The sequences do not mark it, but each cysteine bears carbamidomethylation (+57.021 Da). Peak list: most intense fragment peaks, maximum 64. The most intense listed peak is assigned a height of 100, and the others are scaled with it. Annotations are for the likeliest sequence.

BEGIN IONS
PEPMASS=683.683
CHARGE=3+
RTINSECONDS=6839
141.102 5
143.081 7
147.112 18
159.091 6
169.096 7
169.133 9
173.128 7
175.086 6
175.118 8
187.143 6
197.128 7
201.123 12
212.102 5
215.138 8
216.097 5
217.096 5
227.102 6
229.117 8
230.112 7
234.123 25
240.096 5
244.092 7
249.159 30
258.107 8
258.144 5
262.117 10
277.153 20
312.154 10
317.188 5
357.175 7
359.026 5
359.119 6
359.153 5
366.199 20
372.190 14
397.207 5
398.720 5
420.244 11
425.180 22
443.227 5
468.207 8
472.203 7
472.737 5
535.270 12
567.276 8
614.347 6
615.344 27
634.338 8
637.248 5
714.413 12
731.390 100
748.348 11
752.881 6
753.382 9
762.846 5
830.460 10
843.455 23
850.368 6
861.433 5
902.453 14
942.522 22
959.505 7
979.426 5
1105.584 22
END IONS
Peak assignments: 147.112 [y1], 249.159 [a2], 277.153 [b2], 312.154 [int(PVD)], 357.175 [int(LDQ)], 359.119 [int(DQD)], 359.153 [int(TQE)], 366.199 [y7^2], 420.244 [y4], 472.203 [int(LDQD)], 535.270 [y5], 634.338 [y6], 731.390 [y7], 748.348 [b6], 830.460 [y8], 861.433 [b7], 959.505 [y9]
Putative IDs:
#1 LYLDQDLTQEVPVDSSVK 99%
PTMs: none
Elemental formula: C90H145N21O33
Matched intensity: 40%
Cleavages seen: 10 of 17
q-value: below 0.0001
Protein: Isoleucine--tRNA ligase, cytoplasmic (IARS1, A0A671U5C9)
Neutral mass: 2048.027 Da

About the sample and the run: The sample was obtained from Sparus aurata. Conditions of this sample: material: skin mucus; treatment: hypoxia. Digestion of the proteins employed trypsin. Instrument used: Q Exactive.